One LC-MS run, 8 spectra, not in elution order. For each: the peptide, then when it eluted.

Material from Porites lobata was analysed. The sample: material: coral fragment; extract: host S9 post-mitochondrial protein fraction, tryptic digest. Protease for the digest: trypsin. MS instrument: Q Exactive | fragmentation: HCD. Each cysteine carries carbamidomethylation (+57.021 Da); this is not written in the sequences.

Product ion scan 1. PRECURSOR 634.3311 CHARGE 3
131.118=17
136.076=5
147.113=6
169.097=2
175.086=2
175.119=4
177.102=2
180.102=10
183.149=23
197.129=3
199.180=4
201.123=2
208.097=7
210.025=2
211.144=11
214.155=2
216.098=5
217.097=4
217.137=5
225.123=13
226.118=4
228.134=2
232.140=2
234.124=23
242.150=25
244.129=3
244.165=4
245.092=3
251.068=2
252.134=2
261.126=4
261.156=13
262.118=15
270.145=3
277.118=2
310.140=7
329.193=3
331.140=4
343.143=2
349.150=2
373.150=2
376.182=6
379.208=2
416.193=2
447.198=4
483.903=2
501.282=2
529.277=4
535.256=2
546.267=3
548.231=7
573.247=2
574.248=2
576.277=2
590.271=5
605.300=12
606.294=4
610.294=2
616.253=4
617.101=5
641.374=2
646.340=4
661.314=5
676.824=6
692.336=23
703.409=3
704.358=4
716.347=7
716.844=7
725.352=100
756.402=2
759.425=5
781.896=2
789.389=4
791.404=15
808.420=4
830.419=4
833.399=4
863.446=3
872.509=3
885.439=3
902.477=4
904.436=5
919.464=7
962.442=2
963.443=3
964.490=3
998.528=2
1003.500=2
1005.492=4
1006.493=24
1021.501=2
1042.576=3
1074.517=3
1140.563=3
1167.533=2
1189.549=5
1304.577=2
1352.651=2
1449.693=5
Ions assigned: y1 +K at 147.113 | y2 +N at 261.156 | y3 +D at 376.182 | y5 +GD at 548.231 | y6 +I at 661.314 | y9 +GSV at 904.436 | y10 +V at 1003.500 | y11 +H at 1140.563 | y13 +PD at 1352.651 | y13 2+ at 676.824 | y14 +P at 1449.693 | y14 2+ at 725.352 | y15 2+ +I at 781.896 | y16 2+ +P at 830.419 | b2 +LQ at 242.150 | y2-NH3 at 244.129 | y14-H2O 2+ at 716.347 | y14-NH3 2+ at 716.844 | y17-H2O 2+ at 885.439 | b2-NH3 at 225.123 | a2 at 214.155 | int(PPD) at 310.140 | int(PPDH) at 447.198 | int(PPDHV) at 546.267
Proposed peptides:
1. LQPIPPDHVGSVIGDDNK | very strong, 99%
Recorded at 48.5 min

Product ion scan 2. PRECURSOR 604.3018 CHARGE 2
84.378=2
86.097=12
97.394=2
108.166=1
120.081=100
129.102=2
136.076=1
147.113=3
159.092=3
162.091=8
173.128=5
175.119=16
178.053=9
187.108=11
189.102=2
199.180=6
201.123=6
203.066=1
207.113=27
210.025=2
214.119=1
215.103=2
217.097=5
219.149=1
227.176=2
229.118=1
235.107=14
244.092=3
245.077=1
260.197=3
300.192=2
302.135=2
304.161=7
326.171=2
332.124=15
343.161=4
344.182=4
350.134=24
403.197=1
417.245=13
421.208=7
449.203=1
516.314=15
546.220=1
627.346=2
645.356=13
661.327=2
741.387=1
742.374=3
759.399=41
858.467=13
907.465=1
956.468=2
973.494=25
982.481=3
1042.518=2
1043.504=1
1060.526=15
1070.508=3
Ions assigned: y1 +R at 175.119 | y2 +E at 304.161 | y3 +I at 417.245 | y4 +V at 516.314 | y5 +E at 645.356 | y6 +N at 759.399 | y7 +V at 858.467 | y8 +D at 973.494 | y9 +S at 1060.526 | b2 +FS at 235.107 | b3 +D at 350.134 | b4 +V at 449.203 | y5-H2O at 627.346 | y6-H2O at 741.387 | y6-NH3 at 742.374 | y8-NH3 at 956.468 | y9-H2O at 1042.518 | y9-NH3 at 1043.504 | b2-H2O at 217.097 | b3-H2O at 332.124 | b5-NH3 at 546.220 | a2 at 207.113 | a4 at 421.208 | int(DV-CO) at 187.108 | int(EV-CO) at 201.123 | int(SD) at 203.066 | int(VN) at 214.119 | int(DV) at 215.103 | int(EV) at 229.118 | int(NE) at 244.092 | int(SDV) at 302.135 | int(VNE) at 343.161 | immonium L/I at 86.097 | immonium F at 120.081
Proposed peptides:
1. FSDVNEVIER | very strong, 99%
Recorded at 46.4 min

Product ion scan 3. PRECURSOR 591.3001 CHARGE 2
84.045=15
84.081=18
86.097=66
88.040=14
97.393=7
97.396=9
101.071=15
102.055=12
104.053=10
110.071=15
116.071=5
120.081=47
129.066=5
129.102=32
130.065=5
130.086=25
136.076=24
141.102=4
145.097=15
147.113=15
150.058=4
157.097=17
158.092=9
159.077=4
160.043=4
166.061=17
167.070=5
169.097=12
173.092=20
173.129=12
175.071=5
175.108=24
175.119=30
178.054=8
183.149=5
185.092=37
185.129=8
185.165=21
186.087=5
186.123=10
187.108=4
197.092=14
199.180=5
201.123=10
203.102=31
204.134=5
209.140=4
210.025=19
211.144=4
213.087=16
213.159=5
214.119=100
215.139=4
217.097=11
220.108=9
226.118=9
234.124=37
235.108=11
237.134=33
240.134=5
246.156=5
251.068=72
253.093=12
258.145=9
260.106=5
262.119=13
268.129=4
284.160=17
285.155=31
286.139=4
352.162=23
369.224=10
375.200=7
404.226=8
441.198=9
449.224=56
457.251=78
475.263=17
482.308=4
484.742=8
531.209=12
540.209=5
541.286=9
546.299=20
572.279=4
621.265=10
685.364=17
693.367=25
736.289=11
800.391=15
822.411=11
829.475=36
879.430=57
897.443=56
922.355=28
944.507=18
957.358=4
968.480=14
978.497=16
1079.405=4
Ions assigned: y1 +R at 175.119 | y4 +PQG at 457.251 | y5 +D at 572.279 | y6 +L at 685.364 | y7 +D at 800.391 | y8 +P at 897.443 | y8 2+ at 449.224 | y9 +A at 968.480 | y9 2+ at 484.742 | b2 +VN at 214.119 | b3 +A at 285.155 | y1-NH3 at 158.092 | y8-H2O at 879.430 | b2-NH3 at 197.092 | b3-NH3 at 268.129 | a2 at 186.123 | int(PDLD) at 441.198 | immonium Q-NH3 at 84.045 | immonium L/I at 86.097 | immonium D at 88.040 | immonium Q at 101.071
Proposed peptides:
1. VNAPDLDPQGR | very strong, 99%
Recorded at 38.3 min

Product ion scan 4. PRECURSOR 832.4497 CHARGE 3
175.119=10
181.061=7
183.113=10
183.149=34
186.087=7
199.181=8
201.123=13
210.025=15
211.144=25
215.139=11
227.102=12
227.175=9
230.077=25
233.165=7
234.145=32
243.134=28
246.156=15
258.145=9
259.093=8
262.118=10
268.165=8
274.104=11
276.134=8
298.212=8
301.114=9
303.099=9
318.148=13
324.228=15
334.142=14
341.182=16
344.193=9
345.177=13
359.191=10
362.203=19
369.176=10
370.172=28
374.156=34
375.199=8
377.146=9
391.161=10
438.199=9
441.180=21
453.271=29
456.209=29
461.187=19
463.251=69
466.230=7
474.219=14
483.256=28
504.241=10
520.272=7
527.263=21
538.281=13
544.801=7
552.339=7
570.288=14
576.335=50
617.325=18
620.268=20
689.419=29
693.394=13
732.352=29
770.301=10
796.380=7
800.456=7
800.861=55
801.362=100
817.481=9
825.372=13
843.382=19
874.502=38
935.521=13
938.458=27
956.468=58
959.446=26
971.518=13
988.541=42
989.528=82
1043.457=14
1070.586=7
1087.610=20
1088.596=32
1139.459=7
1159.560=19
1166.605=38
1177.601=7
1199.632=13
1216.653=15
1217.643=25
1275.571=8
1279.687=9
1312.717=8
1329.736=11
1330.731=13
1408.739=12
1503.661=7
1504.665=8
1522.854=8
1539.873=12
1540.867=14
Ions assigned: y2 +SK at 234.145 | y3 +Q at 362.203 | y4 +T at 463.251 | y5 +L at 576.335 | y6 +I at 689.419 | y7 +Q at 817.481 | y8 +G at 874.502 | y9 +N at 988.541 | y10 +V at 1087.610 | y11 +E at 1216.653 | y12 +L at 1329.736 | y14 +PI at 1539.873 | b3 +ESG at 274.104 | b5 +LS at 474.219 | b9 at 843.382 | b10 +L at 956.468 | b12 +PI at 1166.605 | b13 +L at 1279.687 | b14 +E at 1408.739 | y3-H2O at 344.193 | y3-NH3 at 345.177 | y7-NH3 at 800.456 | y9-NH3 at 971.518 | y10-NH3 at 1070.586 | y11-NH3 at 1199.632 | y12-NH3 at 1312.717 | y14-NH3 at 1522.854 | b4-H2O at 369.176 | b5-H2O at 456.209 | b9-H2O at 825.372 | b10-H2O at 938.458 | int(SGL) at 258.145 | int(LPI) at 324.228 | int(PSGQ) at 370.172 | int(PILE) at 453.271 | int(PSGQL) at 483.256 | int(PILEV) at 552.339 | y12 isotope at 1330.731 | y14 isotope at 1540.867
Proposed peptides:
1. ESGLSPSGQLPILEVNGQILTQSK | very strong, 99%
Recorded at 75.8 min

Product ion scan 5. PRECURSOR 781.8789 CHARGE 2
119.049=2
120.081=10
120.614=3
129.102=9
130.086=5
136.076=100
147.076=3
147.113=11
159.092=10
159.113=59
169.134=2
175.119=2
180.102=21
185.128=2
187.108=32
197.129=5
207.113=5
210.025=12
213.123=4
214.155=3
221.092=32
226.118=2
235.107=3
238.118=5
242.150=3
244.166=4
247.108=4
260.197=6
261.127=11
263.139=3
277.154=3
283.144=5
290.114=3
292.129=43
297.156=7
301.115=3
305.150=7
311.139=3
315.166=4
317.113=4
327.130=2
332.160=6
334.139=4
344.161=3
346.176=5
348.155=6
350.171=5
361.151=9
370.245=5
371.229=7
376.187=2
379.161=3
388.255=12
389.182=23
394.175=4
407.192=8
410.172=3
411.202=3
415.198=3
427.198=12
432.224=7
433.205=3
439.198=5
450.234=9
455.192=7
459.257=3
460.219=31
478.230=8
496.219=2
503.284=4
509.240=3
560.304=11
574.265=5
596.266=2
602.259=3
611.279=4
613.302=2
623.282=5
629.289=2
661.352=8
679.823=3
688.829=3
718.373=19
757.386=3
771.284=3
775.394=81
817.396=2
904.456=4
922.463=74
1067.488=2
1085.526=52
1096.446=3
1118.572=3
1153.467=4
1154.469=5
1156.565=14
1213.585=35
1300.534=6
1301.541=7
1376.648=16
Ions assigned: y1 +K at 147.113 | y2 +L at 260.197 | y3 +Q at 388.255 | y4 +D at 503.284 | y5 +G at 560.304 | y6 +T at 661.352 | y7 +G at 718.373 | y8 +G at 775.394 | y9 +F at 922.463 | y10 +Y at 1085.526 | y11 +A at 1156.565 | y12 +G at 1213.585 | y13 +Y at 1376.648 | y13 2+ at 688.829 | b2 +SV at 187.108 | b3 +Y at 350.171 | b4 +G at 407.192 | b5 +A at 478.230 | y1-H2O at 129.102 | y1-NH3 at 130.086 | y3-H2O at 370.245 | y3-NH3 at 371.229 | y8-H2O at 757.386 | y9-H2O at 904.456 | y13-H2O 2+ at 679.823 | b3-H2O at 332.160 | b4-H2O at 389.182 | b5-H2O at 460.219 | b6-H2O at 623.282 | a2 at 159.113 | a5 at 450.234 | int(AY-CO) at 207.113 | int(QL-CO) at 214.155 | int(YG) at 221.092 | int(AY) at 235.107 | int(QL) at 242.150 | int(VY) at 263.139 | int(YF-CO) at 283.144 | int(YGA) at 292.129 | int(GDQ) at 301.115 | int(YF) at 311.139 | int(GAYF) at 439.198 | int(YGAY) at 455.192 | immonium F at 120.081 | immonium Y at 136.076
Proposed peptides:
1. SVYGAYFGGTGDQLK | very strong, 99%
Recorded at 57.8 min

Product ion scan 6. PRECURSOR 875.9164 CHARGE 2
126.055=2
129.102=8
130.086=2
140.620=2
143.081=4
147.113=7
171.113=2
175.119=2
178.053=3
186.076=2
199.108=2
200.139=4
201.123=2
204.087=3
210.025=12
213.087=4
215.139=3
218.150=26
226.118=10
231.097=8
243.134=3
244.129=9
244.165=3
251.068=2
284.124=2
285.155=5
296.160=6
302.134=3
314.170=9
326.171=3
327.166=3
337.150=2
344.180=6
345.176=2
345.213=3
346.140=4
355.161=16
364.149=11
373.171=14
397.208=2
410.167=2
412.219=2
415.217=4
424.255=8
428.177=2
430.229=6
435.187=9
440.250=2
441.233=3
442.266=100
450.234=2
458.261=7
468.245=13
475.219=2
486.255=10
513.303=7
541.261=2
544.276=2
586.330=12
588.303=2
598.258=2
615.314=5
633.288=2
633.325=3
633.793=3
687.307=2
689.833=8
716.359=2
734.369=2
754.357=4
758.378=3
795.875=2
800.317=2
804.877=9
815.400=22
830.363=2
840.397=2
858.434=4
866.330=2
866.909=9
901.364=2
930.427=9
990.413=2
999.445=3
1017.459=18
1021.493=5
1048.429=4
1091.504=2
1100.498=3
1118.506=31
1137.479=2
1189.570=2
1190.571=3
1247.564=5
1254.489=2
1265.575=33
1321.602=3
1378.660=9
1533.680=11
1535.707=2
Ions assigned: y1 +K at 147.113 | y10 at 1017.459 | y11 +T at 1118.506 | y12 +F at 1265.575 | y12 2+ at 633.288 | y13 +L at 1378.660 | y13 2+ at 689.833 | y14 2+ +E at 754.357 | y15 2+ +T at 804.877 | y16 2+ +A at 840.397 | b2 +AA at 143.081 | b3 +T at 244.129 | b4 +E at 373.171 | b5 +L at 486.255 | b6 +F at 633.325 | b7 +T at 734.369 | y1-H2O at 129.102 | y1-NH3 at 130.086 | y3-NH3 at 302.134 | y10-H2O at 999.445 | y11-H2O at 1100.498 | y12-H2O at 1247.564 | y15-H2O 2+ at 795.875 | b3-H2O at 226.118 | b4-H2O at 355.161 | b5-H2O at 468.245 | b6-H2O at 615.314 | b7-H2O at 716.359 | a4 at 345.176 | a5 at 458.261 | p-H2O 2+ at 866.909 | int(TEL-H2O) at 326.171 | int(TEL) at 344.180 | int(ATEL) at 415.217 | y12 2+ isotope at 633.793
Proposed peptides:
1. AATELFTTDGGDRPDGK | very strong, 99%
Recorded at 40.3 min

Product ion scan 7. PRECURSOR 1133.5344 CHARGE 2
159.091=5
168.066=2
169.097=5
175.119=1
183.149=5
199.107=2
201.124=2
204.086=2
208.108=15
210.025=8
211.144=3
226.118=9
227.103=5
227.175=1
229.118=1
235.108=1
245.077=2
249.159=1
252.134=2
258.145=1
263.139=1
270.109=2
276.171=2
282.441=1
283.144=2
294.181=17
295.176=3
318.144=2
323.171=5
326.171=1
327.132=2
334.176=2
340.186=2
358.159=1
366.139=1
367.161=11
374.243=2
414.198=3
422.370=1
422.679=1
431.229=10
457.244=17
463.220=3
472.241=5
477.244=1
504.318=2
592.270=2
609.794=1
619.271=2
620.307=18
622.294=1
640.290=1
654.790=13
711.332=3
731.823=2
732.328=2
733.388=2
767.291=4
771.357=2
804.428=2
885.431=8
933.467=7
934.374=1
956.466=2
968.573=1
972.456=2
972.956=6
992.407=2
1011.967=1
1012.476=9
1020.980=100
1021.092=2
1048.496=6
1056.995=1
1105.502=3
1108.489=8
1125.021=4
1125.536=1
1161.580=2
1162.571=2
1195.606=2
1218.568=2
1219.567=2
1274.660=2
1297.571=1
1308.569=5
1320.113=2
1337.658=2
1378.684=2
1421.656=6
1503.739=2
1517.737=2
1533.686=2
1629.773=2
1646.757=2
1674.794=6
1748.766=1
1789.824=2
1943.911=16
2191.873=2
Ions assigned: y2 +FK at 294.181 | y3 +Y at 457.244 | y4 +Y at 620.307 | y5 +I at 733.388 | y6 +A at 804.428 | y7 +E at 933.467 | y8 +D at 1048.496 | y9 +I at 1161.580 | y10 +I at 1274.660 | y12 +ND at 1503.739 | y14 +GN at 1674.794 | y15 +D at 1789.824 | y17 +PG at 1943.911 | y17 2+ at 972.456 | y18 2+ +P at 1020.980 | b3 +GPA at 226.118 | b4 +P at 323.171 | b6 +PG at 477.244 | b7 +D at 592.270 | b11 at 992.407 | b12 +I at 1105.502 | b13 +I at 1218.568 | b16 +DEA at 1533.686 | b17 +I at 1646.757 | y2-H2O at 276.171 | y18-H2O 2+ at 1011.967 | y18-NH3 2+ at 1012.476 | b3-H2O at 208.108 | a4 at 295.176 | p-NH3 2+ at 1125.021 | int(PA) at 169.097 | int(DI-CO) at 201.124 | int(II) at 227.175 | int(DI) at 229.118 | int(DE) at 245.077 | int(PPG) at 252.134 | int(PGD) at 270.109 | int(YY) at 327.132 | int(IDE) at 358.159 | int(PPGD) at 367.161 | b13 isotope at 1219.567
Proposed peptides:
1. GPAPPGDGNNDIIDEAIYYFK | very strong, 99%
Recorded at 88.5 min

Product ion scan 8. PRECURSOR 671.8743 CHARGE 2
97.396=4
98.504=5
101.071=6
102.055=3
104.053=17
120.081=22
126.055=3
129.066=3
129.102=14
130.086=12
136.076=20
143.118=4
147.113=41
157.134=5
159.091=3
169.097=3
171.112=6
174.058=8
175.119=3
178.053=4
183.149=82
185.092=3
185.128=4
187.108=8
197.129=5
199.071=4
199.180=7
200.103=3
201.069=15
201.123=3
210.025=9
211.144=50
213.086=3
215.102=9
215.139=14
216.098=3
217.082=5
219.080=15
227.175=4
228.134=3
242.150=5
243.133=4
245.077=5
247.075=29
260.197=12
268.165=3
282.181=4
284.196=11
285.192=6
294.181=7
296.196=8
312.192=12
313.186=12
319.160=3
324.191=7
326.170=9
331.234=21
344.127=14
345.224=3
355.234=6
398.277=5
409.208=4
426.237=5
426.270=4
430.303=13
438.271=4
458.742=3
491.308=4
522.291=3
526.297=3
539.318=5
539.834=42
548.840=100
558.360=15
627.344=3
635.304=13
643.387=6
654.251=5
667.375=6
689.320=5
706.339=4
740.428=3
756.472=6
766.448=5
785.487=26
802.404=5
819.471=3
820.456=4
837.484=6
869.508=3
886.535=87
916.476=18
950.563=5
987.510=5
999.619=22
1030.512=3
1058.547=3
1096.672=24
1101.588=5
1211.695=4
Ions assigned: y1 +K at 147.113 | y2 +I at 260.197 | y3 +A at 331.234 | y4 +V at 430.303 | y5 +Q at 558.360 | y7 +NL at 785.487 | y8 +T at 886.535 | y9 +L at 999.619 | y10 +P at 1096.672 | y10 2+ at 548.840 | y11 +D at 1211.695 | b2 +MD at 247.075 | b3 +P at 344.127 | y1-H2O at 129.102 | y1-NH3 at 130.086 | y8-NH3 at 869.508 | y9-H2O 2+ at 491.308 | y10-H2O 2+ at 539.834 | a2 at 219.080 | int(VA-CO) at 143.118 | int(AI-CO) at 157.134 | int(VA) at 171.112 | int(PL-CO) at 183.149 | int(DP-CO) at 185.092 | int(AI) at 185.128 | int(LT-H2O) at 197.129 | int(PL) at 211.144 | int(DP) at 213.086 | int(LT) at 215.139 | int(TN) at 216.098 | int(NL) at 228.134 | int(LQ) at 242.150 | int(VAI) at 284.196 | int(PLT-H2O) at 294.181 | int(PLT) at 312.192 | int(DPL) at 326.170 | int(PLTN) at 426.237 | int(PLTNL) at 539.318 | int(PLTNLQ) at 667.375 | immonium Q at 101.071 | immonium M at 104.053
Proposed peptides:
1. MDPLTNLQVAIK | very strong, 99%
Recorded at 68.4 min